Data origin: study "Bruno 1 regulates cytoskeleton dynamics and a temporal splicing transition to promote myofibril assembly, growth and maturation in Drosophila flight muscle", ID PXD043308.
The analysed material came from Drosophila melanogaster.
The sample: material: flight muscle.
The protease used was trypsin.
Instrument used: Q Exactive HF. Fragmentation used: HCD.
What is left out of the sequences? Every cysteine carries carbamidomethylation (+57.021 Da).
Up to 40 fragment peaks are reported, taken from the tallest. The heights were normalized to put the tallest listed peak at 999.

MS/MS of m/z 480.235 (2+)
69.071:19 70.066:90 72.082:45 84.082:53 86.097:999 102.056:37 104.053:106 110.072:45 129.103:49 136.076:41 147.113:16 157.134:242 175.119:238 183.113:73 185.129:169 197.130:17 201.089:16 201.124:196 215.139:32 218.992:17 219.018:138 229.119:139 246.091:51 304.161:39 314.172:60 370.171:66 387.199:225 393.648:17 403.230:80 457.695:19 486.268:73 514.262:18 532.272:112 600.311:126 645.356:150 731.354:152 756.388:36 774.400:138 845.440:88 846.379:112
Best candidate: IDMNVPDR (firm)
Chemical formula: C39H66N12O14S; Calculated monoisotopic mass: 958.4542 Da; Explained intensity: 61%; Cleavages seen: 6 of 7; Species: Drosophila melanogaster; Precursor neutral mass: 958.455 Da; Residues whose order the peaks leave open: P6-D7
Labelled peaks: 70.066 (imm. P), 72.082 (imm. V), 86.097 (imm. L/I), 104.053 (imm. M), 175.119 (y1), 197.130 (VP internal), 201.124 (a2), 229.119 (b2), 246.091 (MN internal), 370.171 (y3-NH3), 387.199 (y3), 486.268 (y4), 600.311 (y5), 731.354 (y6), 846.379 (y7)
Another precursor seems to contribute: LAELEVER [z=2] - 185.129 (b2), 304.161 (y2), 314.172 (b3), 403.230 (y3), 532.272 (y4), 645.356 (y5), 774.400 (y6), 845.440 (y7)